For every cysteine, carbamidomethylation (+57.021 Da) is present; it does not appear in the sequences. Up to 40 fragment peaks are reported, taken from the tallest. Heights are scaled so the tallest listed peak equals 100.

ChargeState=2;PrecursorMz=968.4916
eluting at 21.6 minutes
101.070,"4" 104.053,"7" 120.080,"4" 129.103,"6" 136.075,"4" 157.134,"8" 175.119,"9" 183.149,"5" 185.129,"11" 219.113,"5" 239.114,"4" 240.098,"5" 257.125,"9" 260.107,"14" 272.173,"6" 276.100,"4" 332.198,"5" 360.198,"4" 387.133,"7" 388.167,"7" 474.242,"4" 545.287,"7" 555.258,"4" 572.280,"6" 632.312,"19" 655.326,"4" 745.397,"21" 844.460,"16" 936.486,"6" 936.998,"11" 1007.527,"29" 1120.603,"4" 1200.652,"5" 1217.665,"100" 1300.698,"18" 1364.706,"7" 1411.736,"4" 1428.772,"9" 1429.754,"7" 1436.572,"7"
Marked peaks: 175.119 is y(1) +R; 360.198 is y(3) +GQ; 474.242 is y(4) +N; 632.312 is y(6) +SA; 745.397 is y(7) +L; 844.460 is y(8) +V; 1007.527 is y(9) +Y; 1120.603 is y(10) +I; 1217.665 is y(11) +P; 1364.706 is y(12) +M[+15.9949]; 185.129 is b(2) +AL; 572.280 is b(5) +MQQ; 1300.698 is y(12)-CH4SO; 555.258 is b(5)-NH3; 655.326 is b(6)-CH4SO; 157.134 is a(2); 257.125 is internal QQ; 260.107 is internal MQ; 276.100 is internal QM[+15.9949]; 388.167 is internal MQQ; 101.070 is Q immonium; 104.053 is M immonium; 136.075 is Y immonium
ID: ALMQQM[+15.9949]PIYVLSANGQR [99%]
Chemical formula: C83H138N24O25S2 | Theoretical neutral mass: 1934.9706 Da | Precursor error: -1.0 ppm | Bonds covered: 11 of 16 | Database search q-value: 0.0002 | Source protein: Serine/threonine kinase YeaG (VC_1872, Q9KQX5) | Observed mass: 1934.969 Da

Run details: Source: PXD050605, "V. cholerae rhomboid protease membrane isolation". In terms of species, the sample is from Vibrio cholerae O1 biovar El Tor str. N16961. Proteins were proteolysed with trypsin. Source instrument: Orbitrap Fusion Lumos.